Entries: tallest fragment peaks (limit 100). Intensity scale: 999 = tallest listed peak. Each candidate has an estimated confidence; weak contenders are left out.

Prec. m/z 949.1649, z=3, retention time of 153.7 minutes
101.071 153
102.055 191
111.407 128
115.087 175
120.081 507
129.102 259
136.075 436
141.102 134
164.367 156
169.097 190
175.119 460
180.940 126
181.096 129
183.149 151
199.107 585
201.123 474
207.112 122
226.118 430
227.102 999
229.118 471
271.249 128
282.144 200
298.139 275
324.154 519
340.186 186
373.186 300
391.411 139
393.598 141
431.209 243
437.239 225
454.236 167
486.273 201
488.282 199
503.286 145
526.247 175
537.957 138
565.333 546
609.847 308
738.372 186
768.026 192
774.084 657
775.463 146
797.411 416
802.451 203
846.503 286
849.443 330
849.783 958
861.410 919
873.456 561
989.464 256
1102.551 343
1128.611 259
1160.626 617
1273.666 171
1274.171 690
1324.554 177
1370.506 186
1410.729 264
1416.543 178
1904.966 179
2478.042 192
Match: EVAPEPPELKPLAPQFIQPM[Oxidation]EAIER
Estimated probability: 90%
Lower-ranked matches: nothing close
PTMs: oxidation on M20 | Molecular formula: C129H205N31O39S | Theoretical neutral mass: 2844.4732 Da | Cleavages seen: 8 of 24 | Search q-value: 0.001 | From protein: Prion-like-, putative (Bma-ketn-1, A0A4E9FQM8) | Position in protein: 2319-2343 | Protein's organism: Brugia malayi | Precursor neutral mass: 2844.473 Da | Order not fixed by the main ion series: E1-V2, P4-E5, P6-F16, P19-E21, A22-E24
Peak assignments: immonium Q = 101.071; a1 = 102.055; immonium F = 120.081; y1 = 175.119; a2 = 201.123; b2 = 229.118; b3-H2O = 282.144; int APE = 298.139; int PEP = 324.154; int PEL = 340.186; int PQF = 373.186; y7(2+) = 431.209; int PPEL = 437.239; int PQFI = 486.273; y4 = 488.282; b5 = 526.247; int PPELK = 565.333; y7-CH4SO = 797.411; y22(3+) = 849.443; y22(3+)+i = 849.783; y7 = 861.410; y8 = 989.464; y9 = 1102.551; y20(2+) = 1160.626; y22(2+) = 1273.666; y12-CH4SO = 1410.729

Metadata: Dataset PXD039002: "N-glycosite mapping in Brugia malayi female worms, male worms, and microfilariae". The sample is from Brugia malayi. Protease used: trypsin. The mass spectrometer used for acquisition was Q Exactive.